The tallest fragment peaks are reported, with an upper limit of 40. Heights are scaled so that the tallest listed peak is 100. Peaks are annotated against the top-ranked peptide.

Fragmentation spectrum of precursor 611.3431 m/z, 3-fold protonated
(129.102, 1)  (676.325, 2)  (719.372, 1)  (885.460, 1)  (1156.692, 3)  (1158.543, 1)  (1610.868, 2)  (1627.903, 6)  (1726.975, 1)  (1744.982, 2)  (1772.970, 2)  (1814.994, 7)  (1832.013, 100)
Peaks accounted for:
- 676.33: y6
- 1156.69: b9
- 1627.90: b13
- 1726.98: b14 +V
- 1610.87: b13-NH3
- 1832.01: parent
Best hit: RKNILRFLDAERDVS
How sure: tentative, 60%
Could also be: n/a

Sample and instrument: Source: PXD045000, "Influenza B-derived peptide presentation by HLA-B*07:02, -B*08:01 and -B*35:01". Taxon: Homo sapiens. Cryomilled cell lysis, HLA-I immunoaffinity purification with W6/32, acid elution, RP-HPLC fractionation pooled into 9 pools, iRT peptides spiked; DDA LC-MS/MS on Q Exactive Plus. Conditions of this sample: strain: C1R.B*07:02; material: B-lymphoblastoid cells; genotype: transfected with HLA-B*07:02; treatment: uninfected; extract: HLA class I peptides immunopurified with W6/32 antibody; fraction: pool 3. The experiment did not involve protease digestion of the sample.